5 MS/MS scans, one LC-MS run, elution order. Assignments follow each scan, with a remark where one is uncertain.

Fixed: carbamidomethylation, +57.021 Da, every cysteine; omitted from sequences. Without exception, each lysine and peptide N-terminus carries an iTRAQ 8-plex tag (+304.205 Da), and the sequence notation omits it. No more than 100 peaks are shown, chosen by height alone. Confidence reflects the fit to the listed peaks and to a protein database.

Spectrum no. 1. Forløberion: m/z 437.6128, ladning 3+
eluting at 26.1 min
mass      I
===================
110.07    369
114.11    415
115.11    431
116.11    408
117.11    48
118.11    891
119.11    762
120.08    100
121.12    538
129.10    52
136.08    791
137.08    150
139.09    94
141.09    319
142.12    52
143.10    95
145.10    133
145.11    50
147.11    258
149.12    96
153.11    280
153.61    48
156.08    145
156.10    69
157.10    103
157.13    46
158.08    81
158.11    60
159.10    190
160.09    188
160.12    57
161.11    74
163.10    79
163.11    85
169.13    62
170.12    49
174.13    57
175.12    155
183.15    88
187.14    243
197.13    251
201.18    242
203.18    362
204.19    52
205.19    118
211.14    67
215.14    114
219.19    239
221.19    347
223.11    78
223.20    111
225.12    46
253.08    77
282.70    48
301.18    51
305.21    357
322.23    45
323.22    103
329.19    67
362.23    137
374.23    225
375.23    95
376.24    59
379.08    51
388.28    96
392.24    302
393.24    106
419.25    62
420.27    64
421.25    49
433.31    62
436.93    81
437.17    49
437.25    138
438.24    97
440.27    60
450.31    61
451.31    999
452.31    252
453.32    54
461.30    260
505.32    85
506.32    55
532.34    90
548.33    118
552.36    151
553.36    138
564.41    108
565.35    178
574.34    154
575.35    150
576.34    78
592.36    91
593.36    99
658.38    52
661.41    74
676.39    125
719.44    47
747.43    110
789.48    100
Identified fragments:
y1 451.31
y2 564.41
y2^2+ 282.70
b1 362.23
b2 461.30
b3 532.34
b5 676.39
b6 747.43
b5-H2O 658.38
a2 433.31
a6 719.44
reporter ion 114.11
reporter ion 115.11
reporter ion 116.11
reporter ion 117.11
reporter ion 118.11
reporter ion 119.11
reporter ion 121.12
y1 isotope 452.31
y1 2nd isotope 453.32
Sequence: GVASGALK (0.90)
Modified residues: only the fixed ones
Precursor mass error: -1.0 ppm
Explained intensity: 36%
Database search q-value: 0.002
Source protein: Putative histone H1.0-B-like (C7M84_017239, A0A423SKZ9)

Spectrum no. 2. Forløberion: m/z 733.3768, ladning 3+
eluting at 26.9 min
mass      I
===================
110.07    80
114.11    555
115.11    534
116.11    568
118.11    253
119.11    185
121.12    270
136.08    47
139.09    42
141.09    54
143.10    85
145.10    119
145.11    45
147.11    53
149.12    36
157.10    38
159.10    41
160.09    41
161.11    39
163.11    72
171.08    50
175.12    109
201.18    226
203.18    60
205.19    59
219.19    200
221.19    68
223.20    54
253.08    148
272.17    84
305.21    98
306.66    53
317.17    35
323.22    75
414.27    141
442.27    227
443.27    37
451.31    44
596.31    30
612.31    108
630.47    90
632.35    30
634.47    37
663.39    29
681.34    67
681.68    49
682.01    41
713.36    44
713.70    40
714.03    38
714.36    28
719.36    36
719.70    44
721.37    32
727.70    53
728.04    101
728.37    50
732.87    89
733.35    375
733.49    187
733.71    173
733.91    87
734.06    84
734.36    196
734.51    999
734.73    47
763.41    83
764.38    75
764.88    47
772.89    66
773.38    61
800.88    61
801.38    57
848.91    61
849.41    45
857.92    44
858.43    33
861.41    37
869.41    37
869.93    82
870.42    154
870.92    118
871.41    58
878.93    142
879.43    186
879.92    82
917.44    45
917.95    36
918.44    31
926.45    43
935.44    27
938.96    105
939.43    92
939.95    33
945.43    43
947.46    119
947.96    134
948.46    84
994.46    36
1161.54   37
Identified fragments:
y1 175.12
y2 272.17
y6 763.41
y8 935.44
y10 1161.54
y13^2+ 772.89
y15^2+ 878.93
b1 442.27
b8^2+ 632.35
y7-NH3 861.41
y8-H2O 917.44
y13-NH3^2+ 764.38
y15-H2O^2+ 869.93
y15-NH3^2+ 870.42
b12-NH3^2+ 848.91
a1 414.27
prec-NH3^3+ 727.70
internal PDNLR 596.31
H immonium 110.07
reporter ion 114.11
reporter ion 115.11
reporter ion 116.11
reporter ion 118.11
reporter ion 119.11
reporter ion 121.12
b1 isotope 443.27
prec-NH3^3+ isotope 728.04
prec-NH3^3+ 2nd isotope 728.37
y15-NH3^2+ isotope 870.92
y15-NH3^2+ 2nd isotope 871.41
y15^2+ isotope 879.43
y8-H2O isotope 918.44
Sequence: HPDNLRPEGDFMGRPR (0.65) or other (0.35)

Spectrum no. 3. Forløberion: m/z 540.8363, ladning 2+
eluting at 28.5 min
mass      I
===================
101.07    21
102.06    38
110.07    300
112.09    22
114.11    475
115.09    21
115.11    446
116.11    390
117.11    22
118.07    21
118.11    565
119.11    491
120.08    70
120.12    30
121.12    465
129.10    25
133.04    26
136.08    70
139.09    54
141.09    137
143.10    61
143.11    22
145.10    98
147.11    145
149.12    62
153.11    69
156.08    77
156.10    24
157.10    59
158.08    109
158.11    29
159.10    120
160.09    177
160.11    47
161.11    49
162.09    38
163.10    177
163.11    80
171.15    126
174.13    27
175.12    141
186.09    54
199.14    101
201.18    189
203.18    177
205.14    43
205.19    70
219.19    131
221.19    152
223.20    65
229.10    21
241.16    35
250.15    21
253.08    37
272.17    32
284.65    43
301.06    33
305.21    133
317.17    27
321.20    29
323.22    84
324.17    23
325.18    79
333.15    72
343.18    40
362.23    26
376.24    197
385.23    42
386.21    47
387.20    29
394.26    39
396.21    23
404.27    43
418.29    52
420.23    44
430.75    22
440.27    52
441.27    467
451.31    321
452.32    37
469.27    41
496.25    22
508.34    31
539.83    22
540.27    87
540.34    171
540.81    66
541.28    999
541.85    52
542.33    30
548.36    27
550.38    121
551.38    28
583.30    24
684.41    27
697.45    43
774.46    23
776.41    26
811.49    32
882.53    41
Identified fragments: nothing assigned
Sequence: no reliable match

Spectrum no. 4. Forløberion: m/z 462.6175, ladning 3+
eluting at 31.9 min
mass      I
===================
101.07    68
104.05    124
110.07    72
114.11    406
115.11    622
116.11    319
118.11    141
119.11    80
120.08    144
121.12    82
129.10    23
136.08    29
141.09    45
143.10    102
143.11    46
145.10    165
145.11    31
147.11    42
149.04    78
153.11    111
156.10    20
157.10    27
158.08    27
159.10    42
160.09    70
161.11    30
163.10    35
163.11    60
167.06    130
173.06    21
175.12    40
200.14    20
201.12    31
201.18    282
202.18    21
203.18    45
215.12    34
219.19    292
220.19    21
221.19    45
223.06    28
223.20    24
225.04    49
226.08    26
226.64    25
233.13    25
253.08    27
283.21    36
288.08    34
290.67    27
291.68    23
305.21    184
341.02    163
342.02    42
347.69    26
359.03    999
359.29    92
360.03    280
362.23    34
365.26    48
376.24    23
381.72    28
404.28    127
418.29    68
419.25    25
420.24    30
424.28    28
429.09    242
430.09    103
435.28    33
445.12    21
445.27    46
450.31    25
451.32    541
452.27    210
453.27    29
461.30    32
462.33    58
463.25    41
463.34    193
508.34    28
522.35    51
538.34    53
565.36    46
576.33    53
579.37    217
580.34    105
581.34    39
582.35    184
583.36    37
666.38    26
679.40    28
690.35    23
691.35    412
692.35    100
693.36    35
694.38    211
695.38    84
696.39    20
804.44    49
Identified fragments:
y1 451.32
y2 522.35
y3 579.37
b2 580.34
b3 694.38
a1 424.28
a3 666.38
Q immonium 101.07
intact tag 305.21
reporter ion 114.11
reporter ion 115.11
reporter ion 116.11
reporter ion 118.11
reporter ion 119.11
reporter ion 121.12
b2 isotope 581.34
b3 isotope 695.38
b3 2nd isotope 696.39
Sequence: FQNIGAK (0.60) or other (0.40)

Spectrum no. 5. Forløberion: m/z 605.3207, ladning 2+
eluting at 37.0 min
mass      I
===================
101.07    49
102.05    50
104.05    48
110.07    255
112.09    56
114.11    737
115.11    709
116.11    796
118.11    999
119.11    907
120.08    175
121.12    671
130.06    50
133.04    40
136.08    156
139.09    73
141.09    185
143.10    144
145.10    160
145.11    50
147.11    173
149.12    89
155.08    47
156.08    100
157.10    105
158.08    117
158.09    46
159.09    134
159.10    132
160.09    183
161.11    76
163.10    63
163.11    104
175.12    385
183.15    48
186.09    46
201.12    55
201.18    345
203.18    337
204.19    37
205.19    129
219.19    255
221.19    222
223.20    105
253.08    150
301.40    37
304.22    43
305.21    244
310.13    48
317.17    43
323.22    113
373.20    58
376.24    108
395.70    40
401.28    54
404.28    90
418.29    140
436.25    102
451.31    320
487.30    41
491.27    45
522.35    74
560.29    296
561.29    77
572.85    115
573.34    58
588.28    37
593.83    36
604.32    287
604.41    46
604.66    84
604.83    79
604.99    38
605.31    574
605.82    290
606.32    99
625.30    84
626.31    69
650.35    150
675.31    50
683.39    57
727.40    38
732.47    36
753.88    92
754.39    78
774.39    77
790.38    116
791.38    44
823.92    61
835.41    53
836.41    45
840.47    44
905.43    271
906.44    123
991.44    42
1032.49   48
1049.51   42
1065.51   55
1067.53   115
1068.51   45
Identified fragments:
y1 175.12
y4 560.29
y5 675.31
y6 774.39
b1 436.25
b3 650.35
y1-NH3 158.09
prec^2+ 605.31
Q immonium 101.07
M immonium 104.05
R-NH3 immonium 112.09
W immonium 159.09
reporter ion 114.11
reporter ion 115.11
reporter ion 116.11
reporter ion 118.11
reporter ion 119.11
reporter ion 121.12
prec^2+ isotope 605.82
prec^2+ 2nd isotope 606.32
Sequence: MVDWAQR (0.25) or other (0.75)

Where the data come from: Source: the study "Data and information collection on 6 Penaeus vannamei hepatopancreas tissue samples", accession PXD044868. This sample is of Penaeus vannamei origin. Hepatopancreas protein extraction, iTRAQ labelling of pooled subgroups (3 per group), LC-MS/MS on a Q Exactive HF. The sample: material: hepatopancreas; treatment: white spot syndrome virus infection; time: 12 h post infection. Enzymatic digestion was performed using trypsin. Instrument for these spectra: Q Exactive HF.